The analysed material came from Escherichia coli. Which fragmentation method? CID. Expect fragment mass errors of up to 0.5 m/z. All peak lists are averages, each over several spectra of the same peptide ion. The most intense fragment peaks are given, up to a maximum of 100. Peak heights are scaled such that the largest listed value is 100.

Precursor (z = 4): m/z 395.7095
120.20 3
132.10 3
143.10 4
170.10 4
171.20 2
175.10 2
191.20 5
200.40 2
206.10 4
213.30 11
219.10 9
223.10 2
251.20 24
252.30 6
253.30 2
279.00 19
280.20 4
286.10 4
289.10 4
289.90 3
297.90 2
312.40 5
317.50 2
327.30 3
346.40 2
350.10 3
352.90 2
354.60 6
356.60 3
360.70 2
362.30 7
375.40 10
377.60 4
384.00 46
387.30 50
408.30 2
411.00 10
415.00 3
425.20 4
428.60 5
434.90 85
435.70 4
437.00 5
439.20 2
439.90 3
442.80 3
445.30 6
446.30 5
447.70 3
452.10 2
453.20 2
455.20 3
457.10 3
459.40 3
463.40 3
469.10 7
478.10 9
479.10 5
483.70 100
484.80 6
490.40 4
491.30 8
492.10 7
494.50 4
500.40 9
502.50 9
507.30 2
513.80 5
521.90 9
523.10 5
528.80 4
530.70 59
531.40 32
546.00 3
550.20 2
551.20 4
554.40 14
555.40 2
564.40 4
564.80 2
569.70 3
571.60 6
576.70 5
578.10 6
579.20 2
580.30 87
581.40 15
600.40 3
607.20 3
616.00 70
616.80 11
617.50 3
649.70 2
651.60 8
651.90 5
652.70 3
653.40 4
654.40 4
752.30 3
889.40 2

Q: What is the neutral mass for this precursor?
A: The calculation (m/z − 1.00728) × 4 returns 1578.809 Da.

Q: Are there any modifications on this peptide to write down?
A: No, none.

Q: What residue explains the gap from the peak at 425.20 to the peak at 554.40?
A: Delta = 129.20; match: glutamate (E) (residue mass 129.04).

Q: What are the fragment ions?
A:
y3: 425.20
y3(2+): 213.30
y4: 554.40
y5: 653.40
y8(2+): 502.50
y9(2+): 530.70
y10(2+): 580.30
y10(3+): 387.30
y11(2+): 616.00
y11(3+): 411.00
y12(3+): 434.90
y13(3+): 483.70
b2: 279.00
b3: 350.10
y9-18(2+): 521.90
a2: 251.20
imm F: 120.20
y4 13C: 555.40

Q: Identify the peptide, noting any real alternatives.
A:
* MFAAVGNHVVELHR (prob. 0.99)

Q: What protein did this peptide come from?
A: Ribosomal small subunit pseudouridine synthase A (rsuA, P0AA43), residues 189 to 202.

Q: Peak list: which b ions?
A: b2 and b3.

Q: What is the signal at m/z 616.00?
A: Peak m/z 616.00 -> y11(2+): the last 11 residues (AVGNHVVELHR), charge 2+.